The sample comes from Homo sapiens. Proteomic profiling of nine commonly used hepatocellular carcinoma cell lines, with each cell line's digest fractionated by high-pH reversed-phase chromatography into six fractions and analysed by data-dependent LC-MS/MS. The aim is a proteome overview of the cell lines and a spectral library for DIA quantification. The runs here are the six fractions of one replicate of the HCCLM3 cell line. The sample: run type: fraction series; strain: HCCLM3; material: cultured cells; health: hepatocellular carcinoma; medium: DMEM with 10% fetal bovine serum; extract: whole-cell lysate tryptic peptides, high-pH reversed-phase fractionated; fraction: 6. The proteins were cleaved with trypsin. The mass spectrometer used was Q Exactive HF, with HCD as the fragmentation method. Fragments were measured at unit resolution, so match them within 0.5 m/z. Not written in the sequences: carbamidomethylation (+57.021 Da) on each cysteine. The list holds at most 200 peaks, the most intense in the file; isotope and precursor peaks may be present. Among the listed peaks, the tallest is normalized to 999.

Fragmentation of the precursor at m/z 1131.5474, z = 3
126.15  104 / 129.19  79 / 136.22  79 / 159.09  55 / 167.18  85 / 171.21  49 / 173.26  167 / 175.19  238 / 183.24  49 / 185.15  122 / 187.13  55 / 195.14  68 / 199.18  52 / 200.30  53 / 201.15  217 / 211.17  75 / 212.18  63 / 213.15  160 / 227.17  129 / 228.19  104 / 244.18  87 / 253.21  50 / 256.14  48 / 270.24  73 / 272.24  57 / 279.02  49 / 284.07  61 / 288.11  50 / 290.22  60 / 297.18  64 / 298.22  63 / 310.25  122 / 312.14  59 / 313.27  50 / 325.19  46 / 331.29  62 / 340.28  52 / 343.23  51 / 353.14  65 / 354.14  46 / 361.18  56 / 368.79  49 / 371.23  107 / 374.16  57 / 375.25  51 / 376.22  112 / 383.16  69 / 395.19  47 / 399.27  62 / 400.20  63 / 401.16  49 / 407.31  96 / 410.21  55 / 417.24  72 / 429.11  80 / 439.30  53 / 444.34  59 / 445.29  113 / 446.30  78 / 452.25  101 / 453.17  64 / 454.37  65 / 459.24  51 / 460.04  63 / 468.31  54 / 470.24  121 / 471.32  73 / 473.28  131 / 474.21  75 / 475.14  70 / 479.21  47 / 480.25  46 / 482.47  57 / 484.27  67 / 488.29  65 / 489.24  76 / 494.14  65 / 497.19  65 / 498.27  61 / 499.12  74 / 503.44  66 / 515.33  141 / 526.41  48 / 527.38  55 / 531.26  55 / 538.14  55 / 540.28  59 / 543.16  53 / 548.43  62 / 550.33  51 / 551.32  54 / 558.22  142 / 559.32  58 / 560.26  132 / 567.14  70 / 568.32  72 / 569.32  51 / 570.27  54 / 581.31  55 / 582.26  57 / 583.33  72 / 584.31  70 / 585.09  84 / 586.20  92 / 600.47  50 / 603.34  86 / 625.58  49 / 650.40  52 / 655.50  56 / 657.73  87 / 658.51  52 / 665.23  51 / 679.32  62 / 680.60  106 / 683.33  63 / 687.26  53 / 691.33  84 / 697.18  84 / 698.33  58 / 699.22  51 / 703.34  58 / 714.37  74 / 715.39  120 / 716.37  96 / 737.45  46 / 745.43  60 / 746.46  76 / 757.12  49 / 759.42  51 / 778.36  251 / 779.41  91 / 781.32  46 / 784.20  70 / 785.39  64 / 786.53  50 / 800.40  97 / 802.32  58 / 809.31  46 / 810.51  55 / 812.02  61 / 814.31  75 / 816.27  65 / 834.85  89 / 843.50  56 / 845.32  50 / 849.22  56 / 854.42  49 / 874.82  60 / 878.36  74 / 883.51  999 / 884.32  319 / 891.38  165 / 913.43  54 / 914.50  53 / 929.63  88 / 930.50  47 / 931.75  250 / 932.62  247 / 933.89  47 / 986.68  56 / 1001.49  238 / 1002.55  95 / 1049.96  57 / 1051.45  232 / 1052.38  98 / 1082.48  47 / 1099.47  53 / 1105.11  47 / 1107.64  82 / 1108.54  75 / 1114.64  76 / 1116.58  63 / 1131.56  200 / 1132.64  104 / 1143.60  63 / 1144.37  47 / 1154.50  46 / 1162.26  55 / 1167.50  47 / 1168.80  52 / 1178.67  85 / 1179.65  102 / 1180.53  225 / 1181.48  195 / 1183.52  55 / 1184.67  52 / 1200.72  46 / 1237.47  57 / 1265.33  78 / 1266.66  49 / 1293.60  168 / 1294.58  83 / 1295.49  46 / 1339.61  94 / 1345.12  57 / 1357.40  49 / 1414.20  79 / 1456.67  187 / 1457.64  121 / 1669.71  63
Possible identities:
1. SISTVNLSENSSVVIPPPDYLECLSMGAAADR: 99%
PTMs: only the fixed ones; Cleavages seen: 17 of 31; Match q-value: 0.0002; Protein match: BAR/IMD domain-containing adapter protein 2-like 1 (BAIAP2L1, Q9UHR4); Protein positions: 420-451
Peak labels:
mz,ion
175.19,y1+
290.22,y2+
361.18,y3+
560.26,y6+
691.33,y7+
778.36,y8+
891.38,y9+
1051.45,y10+
1180.53,y11+
1293.60,y12+
1456.67,y13+
834.85,y15++
883.51,y16++
1339.61,y25++
201.15,b2+
288.11,b3+
488.29,b5+
715.39,b7+
343.23,y3-H2O+
371.23,b4-H2O+
470.24,b5-H2O+
913.43,b9-H2O+
779.41,y8+ isotope
1052.38,y10+ isotope
1181.48,y11+ isotope
1294.58,y12+ isotope
1457.64,y13+ isotope